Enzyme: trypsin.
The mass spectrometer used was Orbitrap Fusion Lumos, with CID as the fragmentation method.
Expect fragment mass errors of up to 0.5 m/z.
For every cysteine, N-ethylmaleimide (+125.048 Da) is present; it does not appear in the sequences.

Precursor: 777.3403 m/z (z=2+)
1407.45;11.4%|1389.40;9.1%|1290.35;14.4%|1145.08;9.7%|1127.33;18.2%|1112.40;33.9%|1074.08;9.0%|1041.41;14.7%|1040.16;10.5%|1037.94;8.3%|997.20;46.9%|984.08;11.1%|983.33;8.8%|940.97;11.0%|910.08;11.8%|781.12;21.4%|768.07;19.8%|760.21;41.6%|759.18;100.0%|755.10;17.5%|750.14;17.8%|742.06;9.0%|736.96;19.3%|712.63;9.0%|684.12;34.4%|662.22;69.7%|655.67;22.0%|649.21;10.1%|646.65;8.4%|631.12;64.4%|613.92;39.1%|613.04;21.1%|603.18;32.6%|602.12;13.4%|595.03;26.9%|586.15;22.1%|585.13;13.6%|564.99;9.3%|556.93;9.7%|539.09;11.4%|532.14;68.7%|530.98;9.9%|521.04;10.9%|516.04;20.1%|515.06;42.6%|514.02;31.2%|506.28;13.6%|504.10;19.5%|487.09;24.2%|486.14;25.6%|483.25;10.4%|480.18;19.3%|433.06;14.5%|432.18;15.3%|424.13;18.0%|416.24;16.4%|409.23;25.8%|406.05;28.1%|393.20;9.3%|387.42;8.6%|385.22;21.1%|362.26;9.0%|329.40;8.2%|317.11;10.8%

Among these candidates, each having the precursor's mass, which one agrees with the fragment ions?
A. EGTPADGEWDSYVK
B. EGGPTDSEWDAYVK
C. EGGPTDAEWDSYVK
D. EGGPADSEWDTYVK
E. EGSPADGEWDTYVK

Candidate B.

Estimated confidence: near certain, 99%
Matched peaks: 409.23 = y3, 480.18 = y4, 539.09 = b6-H2O, 556.93 = b6, 595.03 = y5, 655.67 = y11^2, 684.12 = y12^2, 712.63 = y13^2, 755.10 = b8-H2O, 768.07 = p-H2O^2, 781.12 = y6, 910.08 = y7, 997.20 = y8, 1074.08 = b10, 1112.40 = y9, 1127.33 = b11-H2O, 1145.08 = b11, 1290.35 = b12-H2O, 1389.40 = b13-H2O, 1407.45 = b13 or y13-NH3